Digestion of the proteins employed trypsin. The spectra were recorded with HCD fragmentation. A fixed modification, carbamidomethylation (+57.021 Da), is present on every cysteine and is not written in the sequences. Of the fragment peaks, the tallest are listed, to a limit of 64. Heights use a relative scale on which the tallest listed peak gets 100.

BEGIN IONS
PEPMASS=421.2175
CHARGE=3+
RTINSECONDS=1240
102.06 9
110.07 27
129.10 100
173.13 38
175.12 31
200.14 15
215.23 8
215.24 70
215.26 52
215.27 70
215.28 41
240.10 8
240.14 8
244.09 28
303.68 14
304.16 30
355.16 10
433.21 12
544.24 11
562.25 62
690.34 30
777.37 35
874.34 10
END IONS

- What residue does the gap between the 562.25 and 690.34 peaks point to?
  The interval measures 128.09 and matches lysine (K), residue mass 128.09.

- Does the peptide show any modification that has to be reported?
  None to report.

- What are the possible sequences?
  #1 KENISKEEER: 0.99

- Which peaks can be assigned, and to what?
  imm. E 102.06 | y1 175.12 | b2-18 240.14 | y2 304.16 | b3-17 355.16 | y3 433.21 | y4-18 544.24 | y4 562.25 | y5 690.34 | y6 777.37

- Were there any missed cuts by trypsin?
  Missed cleavages: 2; C-terminal to K1 and K6.

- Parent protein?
  Iron-sulfur clusters transporter ABCB7, mitochondrial (ABCB7, O75027, Homo sapiens), residues 724 to 733.